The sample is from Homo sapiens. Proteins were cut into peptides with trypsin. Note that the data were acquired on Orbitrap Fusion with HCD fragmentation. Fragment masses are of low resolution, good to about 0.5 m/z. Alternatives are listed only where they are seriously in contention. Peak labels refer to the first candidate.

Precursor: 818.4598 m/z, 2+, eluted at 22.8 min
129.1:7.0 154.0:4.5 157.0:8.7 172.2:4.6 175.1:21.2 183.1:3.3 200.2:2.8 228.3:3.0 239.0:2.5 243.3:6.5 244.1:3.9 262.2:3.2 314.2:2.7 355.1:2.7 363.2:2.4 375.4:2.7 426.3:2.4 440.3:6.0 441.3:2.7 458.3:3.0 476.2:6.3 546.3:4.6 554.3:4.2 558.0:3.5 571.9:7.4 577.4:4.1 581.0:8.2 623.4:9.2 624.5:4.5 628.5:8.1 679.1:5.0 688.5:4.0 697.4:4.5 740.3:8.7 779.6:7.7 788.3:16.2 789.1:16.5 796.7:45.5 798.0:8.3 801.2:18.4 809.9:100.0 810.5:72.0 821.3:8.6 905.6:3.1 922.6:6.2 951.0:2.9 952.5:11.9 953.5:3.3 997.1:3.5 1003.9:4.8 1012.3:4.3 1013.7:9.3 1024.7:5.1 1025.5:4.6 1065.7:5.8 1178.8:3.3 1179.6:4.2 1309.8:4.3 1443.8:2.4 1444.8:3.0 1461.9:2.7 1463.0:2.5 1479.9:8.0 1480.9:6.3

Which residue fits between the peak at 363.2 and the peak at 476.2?
Between the peaks lies a gap of 113.0, matching leucine or isoleucine (L/I), for which the residue mass is 113.1.

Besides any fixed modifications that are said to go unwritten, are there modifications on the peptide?
No, none to report.

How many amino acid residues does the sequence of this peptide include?
The peptide is 14 residues long.

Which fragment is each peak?
175.1 y1 +R, 262.2 y2 +S, 363.2 y3 +T, 476.2 y4 +I, 577.4 y5 +T, 952.5 y8 +HTH, 1065.7 y9 +L, 1178.8 y10 +L, 1309.8 y11 +M, 1479.9 y13 +AV, 740.3 y13 2+, 228.3 b2 +RA, 821.3 b7, 922.6 b8 +T, 157.0 y1-H2O, 697.4 y6-NH3, 440.3 b4-H2O, 554.3 b5-NH3, 905.6 b8-NH3, 628.5 b11-H2O 2+, 1443.8 b13-H2O, 1444.8 b13-NH3, 129.1 a1, 200.2 a2, 581.0 b10 2+ or y10-H2O 2+, 809.9 parent-H2O 2+, 953.5 y8 isotope, 1480.9 y13 isotope

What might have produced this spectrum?
RAVMLLHTHTITSR, 99%

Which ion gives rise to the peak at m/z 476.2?
The ion observed at m/z 476.2 is y4. It represents the last 4 residues (ITSR), charge 1+.

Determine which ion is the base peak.
The ion at m/z 809.9 is parent-H2O 2+, corresponding to the whole peptide after loss of water.

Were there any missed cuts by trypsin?
Missed after R1; count 1.